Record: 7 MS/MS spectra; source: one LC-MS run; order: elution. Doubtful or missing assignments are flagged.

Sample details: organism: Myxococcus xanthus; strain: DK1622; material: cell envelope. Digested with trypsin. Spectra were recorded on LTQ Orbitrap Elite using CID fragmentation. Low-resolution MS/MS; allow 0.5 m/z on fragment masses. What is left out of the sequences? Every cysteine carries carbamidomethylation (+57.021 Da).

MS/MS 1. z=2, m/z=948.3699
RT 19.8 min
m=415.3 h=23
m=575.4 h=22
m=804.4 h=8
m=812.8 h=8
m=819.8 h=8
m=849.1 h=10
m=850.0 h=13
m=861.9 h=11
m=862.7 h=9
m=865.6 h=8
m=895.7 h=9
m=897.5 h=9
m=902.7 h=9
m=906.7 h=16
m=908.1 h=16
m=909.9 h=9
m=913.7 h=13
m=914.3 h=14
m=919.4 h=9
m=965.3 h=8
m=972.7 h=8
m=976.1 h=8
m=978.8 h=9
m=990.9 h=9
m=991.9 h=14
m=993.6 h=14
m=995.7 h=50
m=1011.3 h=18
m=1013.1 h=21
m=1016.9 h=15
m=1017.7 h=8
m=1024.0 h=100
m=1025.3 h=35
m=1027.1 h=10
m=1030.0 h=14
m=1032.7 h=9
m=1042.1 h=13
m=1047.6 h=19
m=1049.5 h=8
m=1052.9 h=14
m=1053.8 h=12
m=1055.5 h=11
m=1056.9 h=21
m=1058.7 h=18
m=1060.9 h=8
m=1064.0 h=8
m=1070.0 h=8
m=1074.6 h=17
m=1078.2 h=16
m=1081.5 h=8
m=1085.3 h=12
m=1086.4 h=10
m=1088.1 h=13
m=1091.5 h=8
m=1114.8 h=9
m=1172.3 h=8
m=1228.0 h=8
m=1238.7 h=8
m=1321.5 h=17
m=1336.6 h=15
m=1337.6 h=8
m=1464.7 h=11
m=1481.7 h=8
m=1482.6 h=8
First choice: CAEAQCQ[+0.9840]QDTQCPGGGK [80%]; alternatively CAEAQ[+0.9840]CQQDTQCPGGGK [5%]
Annotated peaks, assuming the first:
| m/z | ion |
|---|---|
| 415.3 | y5 |
| 575.4 | y6 |
| 804.4 | y8 |
| 919.4 | y9 |
| 1047.6 | y10 |
| 1321.5 | b11 |
| 1336.6 | y12 |
| 1337.6 | y12 iso1 |
| 1464.7 | y13 |
| 1481.7 | b12 |
| 1482.6 | b12 iso1 |

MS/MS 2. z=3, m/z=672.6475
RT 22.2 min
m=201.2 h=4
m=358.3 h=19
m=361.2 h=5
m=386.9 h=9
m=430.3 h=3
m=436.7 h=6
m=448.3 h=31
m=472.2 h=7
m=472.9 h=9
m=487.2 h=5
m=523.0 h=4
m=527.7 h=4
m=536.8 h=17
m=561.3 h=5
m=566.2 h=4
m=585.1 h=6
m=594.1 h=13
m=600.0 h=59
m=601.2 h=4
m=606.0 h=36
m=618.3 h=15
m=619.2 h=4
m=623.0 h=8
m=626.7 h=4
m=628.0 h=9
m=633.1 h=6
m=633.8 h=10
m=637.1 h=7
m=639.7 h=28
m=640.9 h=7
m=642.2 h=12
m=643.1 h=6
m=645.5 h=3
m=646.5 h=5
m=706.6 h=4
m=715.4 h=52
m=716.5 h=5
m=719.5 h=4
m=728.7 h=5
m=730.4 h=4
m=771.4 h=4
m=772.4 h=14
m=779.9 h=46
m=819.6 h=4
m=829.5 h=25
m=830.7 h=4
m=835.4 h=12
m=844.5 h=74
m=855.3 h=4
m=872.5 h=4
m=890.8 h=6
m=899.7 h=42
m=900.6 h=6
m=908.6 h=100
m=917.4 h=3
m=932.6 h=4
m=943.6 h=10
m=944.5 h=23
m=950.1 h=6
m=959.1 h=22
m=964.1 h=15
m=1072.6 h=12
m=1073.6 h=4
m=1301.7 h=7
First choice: VTQEEQ[+0.9840]RAEN[+0.9840]GGPGLSGER [95%]
Annotated peaks:
| m/z | ion |
|---|---|
| 201.2 | b2 |
| 358.3 | y7++ |
| 361.2 | y3 |
| 386.9 | y8++ |
| 448.3 | y4 |
| 472.9 | y10++ |
| 536.8 | b9++ |
| 561.3 | y5 |
| 606.0 | y17+++ |
| 618.3 | y6 |
| 619.2 | y6 iso1 |
| 623.0 | b11++ |
| 639.7 | y18+++ |
| 715.4 | y7 |
| 716.5 | y7 iso1 |
| 719.5 | b14-H2O++ |
| 772.4 | y8 |
| 779.9 | y15++ |
| 819.6 | b16-H2O++ |
| 829.5 | y9 |
| 830.7 | y9 iso1 |
| 835.4 | y16-H2O++ |
| 844.5 | y16++ |
| 855.3 | b7-NH3 |
| 872.5 | b7 |
| 899.7 | y17-H2O++ |
| 908.6 | y17++ |
| 943.6 | b8 |
| 944.5 | y10 |
| 950.1 | y18-H2O++ |
| 959.1 | y18++ |
| 1072.6 | b9 |
| 1301.7 | b12 |

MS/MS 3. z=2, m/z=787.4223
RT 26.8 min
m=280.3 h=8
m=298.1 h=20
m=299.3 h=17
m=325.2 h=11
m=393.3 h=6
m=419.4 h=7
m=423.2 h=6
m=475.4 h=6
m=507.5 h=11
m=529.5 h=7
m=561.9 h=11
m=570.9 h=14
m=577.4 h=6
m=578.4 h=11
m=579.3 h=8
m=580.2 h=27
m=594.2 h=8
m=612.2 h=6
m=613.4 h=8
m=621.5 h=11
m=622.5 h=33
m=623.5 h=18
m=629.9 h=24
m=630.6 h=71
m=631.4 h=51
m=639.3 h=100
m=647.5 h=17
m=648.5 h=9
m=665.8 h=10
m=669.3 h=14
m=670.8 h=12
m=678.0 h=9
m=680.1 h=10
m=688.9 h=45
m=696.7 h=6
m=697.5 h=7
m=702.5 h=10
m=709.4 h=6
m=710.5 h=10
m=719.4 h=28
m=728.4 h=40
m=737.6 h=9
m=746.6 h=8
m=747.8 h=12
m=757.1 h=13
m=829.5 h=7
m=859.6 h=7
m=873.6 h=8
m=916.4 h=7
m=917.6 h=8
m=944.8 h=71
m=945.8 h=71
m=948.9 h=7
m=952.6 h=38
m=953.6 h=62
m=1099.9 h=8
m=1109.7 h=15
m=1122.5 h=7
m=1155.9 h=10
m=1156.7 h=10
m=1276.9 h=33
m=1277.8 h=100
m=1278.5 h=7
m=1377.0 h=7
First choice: TPVPARPPGAPGGPTTT [85%]
Annotated peaks:
| m/z | ion |
|---|---|
| 280.3 | b3-H2O |
| 298.1 | b3 |
| 419.4 | y4 |
| 613.4 | y7-NH3 |
| 622.5 | b6 |
| 630.6 | y7 |
| 639.3 | y14++ |
| 688.9 | y15++ |
| 702.5 | b7-NH3 |
| 719.4 | b7 |
| 873.6 | b9 |
| 944.8 | b10 |
| 952.6 | y11 |
| 1155.9 | b13 |
| 1276.9 | y14 |

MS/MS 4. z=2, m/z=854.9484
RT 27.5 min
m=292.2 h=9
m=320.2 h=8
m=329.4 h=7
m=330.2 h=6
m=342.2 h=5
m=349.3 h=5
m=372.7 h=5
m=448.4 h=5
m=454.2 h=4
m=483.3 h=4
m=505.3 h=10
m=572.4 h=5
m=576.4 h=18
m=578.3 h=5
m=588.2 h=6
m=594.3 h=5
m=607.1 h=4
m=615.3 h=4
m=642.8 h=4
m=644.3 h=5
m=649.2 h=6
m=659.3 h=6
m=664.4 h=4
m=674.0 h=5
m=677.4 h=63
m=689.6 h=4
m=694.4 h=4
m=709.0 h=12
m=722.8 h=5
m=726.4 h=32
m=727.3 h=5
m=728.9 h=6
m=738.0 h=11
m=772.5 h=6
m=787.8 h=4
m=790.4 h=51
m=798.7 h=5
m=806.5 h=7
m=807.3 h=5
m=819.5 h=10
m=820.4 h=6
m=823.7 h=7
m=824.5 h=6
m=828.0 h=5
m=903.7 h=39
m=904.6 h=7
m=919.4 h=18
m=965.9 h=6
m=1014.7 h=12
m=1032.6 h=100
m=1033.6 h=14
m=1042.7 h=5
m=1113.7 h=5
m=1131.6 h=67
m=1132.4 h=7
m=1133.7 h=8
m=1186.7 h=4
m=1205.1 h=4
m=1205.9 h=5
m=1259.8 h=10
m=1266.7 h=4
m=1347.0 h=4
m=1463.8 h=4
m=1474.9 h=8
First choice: AM[+31.9898]GASKVELLTAGTTAR [90%]
Annotated peaks:
| m/z | ion |
|---|---|
| 292.2 | b3 |
| 330.2 | y3-NH3 |
| 448.4 | y4 |
| 505.3 | y5 |
| 576.4 | y6 |
| 578.3 | b6 |
| 674.0 | y13++ |
| 677.4 | y7 or b7 |
| 738.0 | y15++ |
| 772.5 | y8-H2O |
| 790.4 | y8 |
| 806.5 | b8 |
| 819.5 | y16++ |
| 903.7 | y9 |
| 904.6 | y9 iso1 |
| 919.4 | b9 |
| 1014.7 | y10-H2O or b10-H2O |
| 1032.6 | y10 or b10 |
| 1113.7 | y11-H2O |
| 1131.6 | y11 |
| 1132.4 | y11 iso1 |
| 1133.7 | b11 |
| 1186.7 | b12-H2O |
| 1259.8 | y12 |
| 1463.8 | b15 |
| 1474.9 | y15 |

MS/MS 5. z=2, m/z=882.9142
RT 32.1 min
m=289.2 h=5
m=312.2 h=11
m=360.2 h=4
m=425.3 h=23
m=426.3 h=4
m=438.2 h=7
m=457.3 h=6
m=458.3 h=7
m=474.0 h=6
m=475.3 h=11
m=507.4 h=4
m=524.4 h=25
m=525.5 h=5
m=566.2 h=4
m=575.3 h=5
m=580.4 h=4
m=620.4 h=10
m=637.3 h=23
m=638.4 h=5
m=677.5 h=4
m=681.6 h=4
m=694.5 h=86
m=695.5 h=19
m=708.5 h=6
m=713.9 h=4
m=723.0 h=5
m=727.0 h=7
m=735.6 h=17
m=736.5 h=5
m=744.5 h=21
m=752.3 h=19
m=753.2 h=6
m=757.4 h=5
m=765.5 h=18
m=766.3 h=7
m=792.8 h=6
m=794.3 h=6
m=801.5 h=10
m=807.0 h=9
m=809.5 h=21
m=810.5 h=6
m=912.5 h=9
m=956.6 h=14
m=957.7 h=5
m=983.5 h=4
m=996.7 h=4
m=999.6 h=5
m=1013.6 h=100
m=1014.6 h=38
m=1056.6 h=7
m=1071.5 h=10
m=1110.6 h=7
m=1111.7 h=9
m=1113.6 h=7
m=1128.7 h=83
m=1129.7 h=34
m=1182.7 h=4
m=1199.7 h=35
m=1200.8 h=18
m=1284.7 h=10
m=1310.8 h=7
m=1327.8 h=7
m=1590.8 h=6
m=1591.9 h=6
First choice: YNCQAN[+0.9840]GFDGIVLHR [99%]
Annotated peaks:
| m/z | ion |
|---|---|
| 312.2 | y2 |
| 425.3 | y3 |
| 426.3 | y3 iso1 |
| 438.2 | b3 |
| 524.4 | y4 |
| 525.5 | y4 iso1 |
| 566.2 | b4 |
| 620.4 | b5-NH3 or y5-NH3 |
| 637.3 | b5 |
| 638.4 | b5 iso1 |
| 677.5 | y6-NH3 |
| 694.5 | y6 |
| 695.5 | y6 iso1 |
| 735.6 | y13-H2O++ |
| 744.5 | y13++ |
| 752.3 | b6 |
| 753.2 | b6 iso1 |
| 801.5 | y14++ |
| 809.5 | y7 |
| 810.5 | y7 iso1 |
| 956.6 | y8 |
| 957.7 | y8 iso1 |
| 1013.6 | y9 |
| 1014.6 | y9 iso1 |
| 1071.5 | b9 |
| 1110.6 | y10-H2O |
| 1111.7 | y10-NH3 |
| 1128.7 | y10 |
| 1129.7 | y10 iso1 |
| 1182.7 | y11-NH3 |
| 1199.7 | y11 |
| 1200.8 | y11 iso1 |
| 1327.8 | y12 |
| 1590.8 | b14 |
| 1591.9 | b14 iso1 |

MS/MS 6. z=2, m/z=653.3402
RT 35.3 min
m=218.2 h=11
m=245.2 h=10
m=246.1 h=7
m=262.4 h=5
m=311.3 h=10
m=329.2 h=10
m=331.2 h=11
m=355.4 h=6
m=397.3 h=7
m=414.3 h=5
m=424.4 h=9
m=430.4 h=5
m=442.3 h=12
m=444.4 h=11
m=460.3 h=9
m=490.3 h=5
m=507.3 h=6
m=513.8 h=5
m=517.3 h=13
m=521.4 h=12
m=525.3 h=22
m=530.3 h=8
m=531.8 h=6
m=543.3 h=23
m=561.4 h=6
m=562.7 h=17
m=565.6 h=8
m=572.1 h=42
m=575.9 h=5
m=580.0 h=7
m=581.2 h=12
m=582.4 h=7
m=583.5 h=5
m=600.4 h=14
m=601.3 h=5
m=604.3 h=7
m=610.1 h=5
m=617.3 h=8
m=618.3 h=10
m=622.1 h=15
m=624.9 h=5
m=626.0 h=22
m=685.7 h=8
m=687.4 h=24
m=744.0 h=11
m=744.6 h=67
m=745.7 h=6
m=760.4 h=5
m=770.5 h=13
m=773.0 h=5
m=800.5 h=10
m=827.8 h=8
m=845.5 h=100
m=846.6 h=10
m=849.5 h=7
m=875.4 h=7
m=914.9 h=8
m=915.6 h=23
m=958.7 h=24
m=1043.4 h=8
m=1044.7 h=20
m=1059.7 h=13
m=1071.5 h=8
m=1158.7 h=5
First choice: FNEN[+0.9840]DLQLIAK [95%]
Annotated peaks:
| m/z | ion |
|---|---|
| 218.2 | y2 |
| 245.2 | b2-NH3 |
| 331.2 | y3 |
| 444.4 | y4 |
| 572.1 | y5 |
| 580.0 | y10++ |
| 604.3 | b5-NH3 |
| 685.7 | y6 |
| 800.5 | y7 |
| 915.6 | y8 |
| 1044.7 | y9 |
| 1071.5 | b9-NH3 |
| 1158.7 | y10 |

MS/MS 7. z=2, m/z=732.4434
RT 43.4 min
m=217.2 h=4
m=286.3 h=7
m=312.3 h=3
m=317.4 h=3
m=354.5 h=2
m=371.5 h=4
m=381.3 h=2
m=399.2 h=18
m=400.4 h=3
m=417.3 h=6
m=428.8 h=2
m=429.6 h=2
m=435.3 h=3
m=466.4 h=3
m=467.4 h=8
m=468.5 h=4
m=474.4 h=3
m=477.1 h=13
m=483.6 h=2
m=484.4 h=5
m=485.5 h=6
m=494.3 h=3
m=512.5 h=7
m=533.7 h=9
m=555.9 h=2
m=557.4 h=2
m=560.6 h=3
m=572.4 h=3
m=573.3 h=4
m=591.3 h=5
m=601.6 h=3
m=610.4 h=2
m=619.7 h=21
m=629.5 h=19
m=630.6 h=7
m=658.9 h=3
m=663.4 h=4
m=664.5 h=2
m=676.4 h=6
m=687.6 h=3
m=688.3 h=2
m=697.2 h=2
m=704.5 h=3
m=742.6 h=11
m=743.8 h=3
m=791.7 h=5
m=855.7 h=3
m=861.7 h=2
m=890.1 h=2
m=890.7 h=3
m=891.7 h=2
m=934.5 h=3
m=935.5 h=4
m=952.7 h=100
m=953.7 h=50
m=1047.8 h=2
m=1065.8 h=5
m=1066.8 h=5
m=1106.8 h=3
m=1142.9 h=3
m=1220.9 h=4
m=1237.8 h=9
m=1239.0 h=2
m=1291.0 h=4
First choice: LLGDIPLLGHLFR [99%]
Annotated peaks:
| m/z | ion |
|---|---|
| 381.3 | b4-H2O |
| 399.2 | b4 |
| 400.4 | b4 iso1 |
| 417.3 | y3-H2O |
| 435.3 | y3 |
| 477.1 | y8++ |
| 484.4 | a5 |
| 512.5 | b5 |
| 533.7 | y9++ |
| 572.4 | y4 |
| 619.7 | y11++ |
| 629.5 | y5 |
| 630.6 | y5 iso1 |
| 704.5 | b7-H2O |
| 742.6 | y6 |
| 743.8 | y6 iso1 |
| 855.7 | y7 |
| 952.7 | y8 |
| 953.7 | y8 iso1 |
| 1065.8 | y9 |
| 1142.9 | b11 |
| 1220.9 | y11-NH3 |
| 1237.8 | y11 |
| 1239.0 | y11 iso1 |